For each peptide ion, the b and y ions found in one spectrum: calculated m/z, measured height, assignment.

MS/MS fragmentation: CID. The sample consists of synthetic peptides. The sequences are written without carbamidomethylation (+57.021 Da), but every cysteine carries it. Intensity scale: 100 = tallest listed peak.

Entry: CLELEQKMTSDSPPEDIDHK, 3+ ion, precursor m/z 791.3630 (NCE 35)
1) 274.122 | 6 b2
2) 284.172 | 10 y2
3) 314.158 | 1 y5++
4) 378.680 | 1 y6++
5) 399.199 | 4 y3
6) 403.165 | 17 b3
7) 427.206 | 6 y7++
8) 451.226 | 1 b7++
9) 475.733 | 28 y8++
10) 512.283 | 7 y4
11) 516.249 | 13 b4
12) 519.249 | 16 y9++
13) 567.270 | 11 b9++
14) 620.278 | 4 y11++
15) 627.310 | 15 y5
16) 645.291 | 31 b5
17) 668.300 | 14 b11++
18) 711.816 | 12 b12++
19) 736.322 | 10 y13++
20) 756.352 | 18 y6
21) 760.342 | 23 b13++
22) 773.350 | 100 b6
23) 800.370 | 3 y14++
24) 808.868 | 2 b14++
25) 853.405 | 35 y7
26) 864.399 | 7 y15++
27) 873.390 | 2 b15++
28) 901.445 | 6 b7
29) 928.920 | 9 y16++
30) 930.903 | 4 b16++
31) 950.458 | 44 y8
32) 985.462 | 19 y17++
33) 987.445 | 4 b17++
34) 1032.485 | 10 b8
35) 1037.490 | 18 y9
36) 1044.959 | 7 b18++
37) 1049.984 | 42 y18++
38) 1106.526 | 2 y19++
39) 1133.533 | 10 b9
40) 1152.517 | 5 y10
41) 1220.565 | 5 b10
42) 1239.549 | 7 y11
43) 1335.592 | 9 b11
44) 1340.596 | 3 y12
45) 1422.624 | 14 b12
46) 1599.732 | 1 y14

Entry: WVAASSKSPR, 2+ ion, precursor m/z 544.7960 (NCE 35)
1) 175.119 | 3 y1
2) 272.172 | 5 y2
3) 286.155 | 24 b2
4) 331.185 | 5 y6++
5) 357.192 | 12 b3
6) 359.204 | 20 y3
7) 365.698 | 1 b7++
8) 366.704 | 6 y7++
9) 402.222 | 81 y8++
10) 409.214 | 1 b8++
11) 428.229 | 6 b4
12) 451.756 | 28 y9++
13) 457.740 | 2 b9++
14) 487.299 | 9 y4
15) 515.261 | 5 b5
16) 574.331 | 13 y5
17) 602.293 | 2 b6
18) 661.363 | 30 y6
19) 730.388 | 8 b7
20) 732.400 | 29 y7
21) 803.437 | 100 y8
22) 817.420 | 5 b8
23) 902.505 | 3 y9
24) 914.473 | 2 b9

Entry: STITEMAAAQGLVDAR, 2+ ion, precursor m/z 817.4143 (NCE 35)
1) 246.156 | 12 y2
2) 361.183 | 40 y3
3) 403.219 | 1 b4
4) 415.230 | 1 y8++
5) 460.251 | 35 y4
6) 486.267 | 1 y10++
7) 532.261 | 4 b5
8) 551.787 | 1 y11++
9) 573.336 | 19 y5
10) 630.357 | 100 y6
11) 663.302 | 6 b6
12) 666.832 | 2 y13++
13) 723.375 | 2 y14++
14) 734.339 | 10 b7
15) 758.416 | 59 y7
16) 773.898 | 3 y15++
17) 805.376 | 22 b8
18) 829.453 | 55 y8
19) 876.413 | 34 b9
20) 900.490 | 46 y9
21) 971.527 | 24 y10
22) 1004.472 | 46 b10
23) 1061.493 | 17 b11
24) 1102.567 | 17 y11
25) 1174.577 | 38 b12
26) 1231.610 | 6 y12
27) 1273.646 | 54 b13
28) 1332.658 | 4 y13
29) 1388.673 | 12 b14
30) 1445.742 | 1 y14
31) 1459.710 | 8 b15

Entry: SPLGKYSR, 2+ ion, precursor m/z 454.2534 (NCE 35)
1) 175.119 | 2 y1
2) 185.092 | 9 b2
3) 242.150 | 1 b5++
4) 262.151 | 4 y2
5) 277.158 | 3 y4++
6) 298.176 | 10 b3
7) 305.669 | 3 y5++
8) 323.682 | 1 b6++
9) 355.198 | 6 b4
10) 362.211 | 44 y6++
11) 367.198 | 1 b7++
12) 410.737 | 57 y7++
13) 425.214 | 27 y3
14) 483.293 | 6 b5
15) 553.309 | 15 y4
16) 610.331 | 100 y5
17) 646.356 | 2 b6
18) 723.415 | 31 y6
19) 733.388 | 3 b7
20) 820.468 | 1 y7

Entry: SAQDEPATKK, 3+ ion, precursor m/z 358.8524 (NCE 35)
1) 138.108 | 1 y2++
2) 147.113 | 2 y1
3) 159.076 | 21 b2
4) 224.150 | 1 y4++
5) 272.676 | 12 y5++
6) 275.208 | 1 y2
7) 287.135 | 2 b3
8) 337.198 | 8 y6++
9) 376.255 | 2 y3
10) 394.711 | 28 y7++
11) 402.162 | 5 b4
12) 447.293 | 2 y4
13) 458.740 | 100 y8++
14) 464.722 | 2 b9++
15) 494.259 | 8 y9++
16) 531.205 | 3 b5
17) 544.345 | 4 y5
18) 628.257 | 1 b6
19) 673.388 | 1 y6
20) 699.294 | 1 b7
21) 788.415 | 1 y7

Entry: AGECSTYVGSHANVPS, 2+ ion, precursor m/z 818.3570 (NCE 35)
1) 258.108 | 1 b3
2) 302.171 | 4 y3
3) 384.685 | 1 y8++
4) 416.214 | 1 y4
5) 418.139 | 1 b4
6) 434.220 | 1 y9++
7) 487.251 | 1 y5
8) 505.171 | 1 b5
9) 566.275 | 4 y11++
10) 575.235 | 1 b11++
11) 606.219 | 1 b6
12) 609.791 | 1 y12++
13) 624.310 | 3 y6
14) 667.775 | 10 b13++
15) 689.806 | 2 y13++
16) 711.342 | 3 y7
17) 717.309 | 63 b14++
18) 754.328 | 5 y14++
19) 765.836 | 7 b15++
20) 768.363 | 11 y8
21) 769.282 | 9 b7
22) 782.838 | 4 y15++
23) 867.432 | 4 y9
24) 868.351 | 8 b8
25) 925.372 | 1 b9
26) 1012.404 | 1 b10
27) 1030.495 | 4 y10
28) 1131.543 | 2 y11
29) 1149.463 | 2 b11
30) 1218.575 | 1 y12
31) 1220.500 | 1 b12
32) 1334.543 | 8 b13
33) 1433.611 | 100 b14

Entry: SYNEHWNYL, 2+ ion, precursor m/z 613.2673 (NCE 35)
1) 251.103 | 6 b2
2) 295.165 | 26 y2
3) 316.127 | 1 b5++
4) 365.146 | 2 b3
5) 409.167 | 2 b6++
6) 409.208 | 2 y3
7) 431.198 | 1 y6++
8) 466.188 | 5 b7++
9) 488.220 | 1 y7++
10) 494.188 | 2 b4
11) 547.720 | 100 b8++
12) 569.751 | 2 y8++
13) 595.287 | 34 y4
14) 631.247 | 7 b5
15) 732.346 | 4 y5
16) 817.326 | 8 b6
17) 861.389 | 3 y6
18) 931.369 | 45 b7
19) 975.432 | 16 y7
20) 1094.433 | 27 b8
21) 1138.495 | 1 y8

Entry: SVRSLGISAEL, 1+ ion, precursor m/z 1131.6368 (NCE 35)
1) 332.182 | 1 y3
2) 343.209 | 4 b3
3) 419.214 | 1 y4
4) 430.241 | 5 b4
5) 532.298 | 1 y5
6) 543.325 | 3 b5
7) 589.319 | 1 y6
8) 600.346 | 6 b6
9) 702.403 | 1 y7
10) 713.430 | 6 b7
11) 789.435 | 3 y8
12) 800.462 | 7 b8
13) 871.500 | 10 b9
14) 945.536 | 9 y9
15) 1000.542 | 100 b10
16) 1044.605 | 3 y10

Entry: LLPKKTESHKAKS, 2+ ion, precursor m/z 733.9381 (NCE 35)
1) 305.182 | 1 y3
2) 433.277 | 3 y4
3) 449.274 | 2 b8++
4) 570.336 | 4 y5
5) 572.328 | 7 y10++
6) 580.418 | 4 b5
7) 581.851 | 2 b10++
8) 617.369 | 8 b11++
9) 620.854 | 88 y11++
10) 657.368 | 2 y6
11) 681.417 | 100 b12++
12) 681.466 | 100 b6
13) 786.410 | 2 y7
14) 810.508 | 2 b7
15) 887.458 | 9 y8
16) 897.540 | 1 b8
17) 1015.553 | 19 y9
18) 1034.599 | 3 b9
19) 1162.694 | 4 b10
20) 1233.731 | 2 b11
21) 1240.701 | 13 y11

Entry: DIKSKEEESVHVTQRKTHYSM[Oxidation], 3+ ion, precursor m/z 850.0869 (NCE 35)
1) 253.085 | 4 y2
2) 277.107 | 1 y4++
3) 286.674 | 1 b5++
4) 351.195 | 1 b6++
5) 357.213 | 10 b3
6) 391.679 | 1 y6++
7) 416.149 | 12 y3
8) 444.245 | 21 b4
9) 480.238 | 1 b8++
10) 523.754 | 1 b9++
11) 533.759 | 5 y8++
12) 553.208 | 21 y4
13) 572.340 | 17 b5
14) 573.288 | 7 b10++
15) 584.282 | 16 y9++
16) 633.817 | 25 y10++
17) 641.817 | 16 b11++
18) 654.255 | 15 y5
19) 691.352 | 22 b12++
20) 701.383 | 10 b6
21) 702.346 | 52 y11++
22) 751.880 | 10 y12++
23) 782.350 | 10 y6
24) 795.396 | 100 y13++
25) 805.905 | 58 b14++
26) 830.425 | 43 b7
27) 859.918 | 17 y14++
28) 883.955 | 16 b15++
29) 924.439 | 66 y15++
30) 938.451 | 11 y7
31) 948.003 | 54 b16++
32) 959.468 | 18 b8
33) 998.527 | 15 b17++
34) 1046.500 | 5 b9
35) 1067.056 | 67 b18++
36) 1145.568 | 10 b10
37) 1148.588 | 31 b19++
38) 1167.557 | 24 y9
39) 1217.113 | 1 y20++
40) 1266.626 | 7 y10
41) 1282.627 | 5 b11
42) 1381.696 | 5 b12
43) 1403.685 | 3 y11
44) 1482.743 | 1 b13
45) 1502.753 | 1 y12
46) 1589.785 | 1 y13
47) 1610.802 | 1 b14
48) 1718.828 | 1 y14
49) 1766.903 | 1 b15

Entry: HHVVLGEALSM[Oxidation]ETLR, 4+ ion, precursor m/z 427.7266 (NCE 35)
1) 125.403 | 1 b3+++
2) 138.066 | 1 b2++
3) 158.425 | 2 b4+++
4) 175.119 | 14 y1
5) 195.129 | 2 y3++
6) 215.127 | 8 b6+++
7) 237.135 | 22 b4++
8) 258.142 | 15 b7+++
9) 275.125 | 9 b2
10) 288.203 | 22 y2
11) 293.677 | 33 b5++
12) 319.515 | 9 b9+++
13) 322.187 | 46 b6++
14) 333.168 | 53 y5++
15) 348.526 | 23 b10+++
16) 374.194 | 15 b3
17) 376.684 | 100 y6++
18) 386.709 | 24 b7++
19) 389.251 | 33 y3
20) 397.538 | 28 b11+++
21) 422.227 | 42 b8++
22) 433.226 | 1 y7++
23) 440.552 | 15 b12+++
24) 473.262 | 42 b4
25) 474.234 | 18 b13+++
26) 478.769 | 79 b9++
27) 511.929 | 8 b14+++
28) 518.293 | 45 y4
29) 522.285 | 33 b10++
30) 524.280 | 13 y14+++
31) 533.266 | 8 y9++
32) 561.777 | 10 y10++
33) 586.346 | 27 b5
34) 595.803 | 10 b11++
35) 643.367 | 9 b6
36) 660.324 | 7 b12++
37) 665.329 | 21 y5
38) 710.848 | 2 b13++
39) 717.387 | 1 y13++
40) 752.361 | 21 y6
41) 767.390 | 2 b14++
42) 772.410 | 2 b7
43) 785.917 | 5 y14++
44) 843.447 | 20 b8
45) 865.445 | 1 y7
46) 936.482 | 1 y8

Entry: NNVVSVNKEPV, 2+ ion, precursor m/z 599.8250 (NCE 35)
1) 215.139 | 46 y2
2) 229.093 | 8 b2
3) 328.162 | 25 b3
4) 343.198 | 1 y6++
5) 344.182 | 2 y3
6) 427.230 | 10 b4
7) 428.238 | 2 b8++
8) 436.248 | 1 y8++
9) 472.277 | 3 y4
10) 485.782 | 1 y9++
11) 492.759 | 4 b9++
12) 514.262 | 2 b5
13) 541.285 | 19 b10++
14) 542.803 | 1 y10++
15) 586.320 | 9 y5
16) 613.330 | 1 b6
17) 685.388 | 5 y6
18) 727.373 | 2 b7
19) 772.420 | 23 y7
20) 855.468 | 4 b8
21) 871.488 | 26 y8
22) 970.557 | 4 y9
23) 984.511 | 100 b9
24) 1081.564 | 1 b10
25) 1084.600 | 1 y10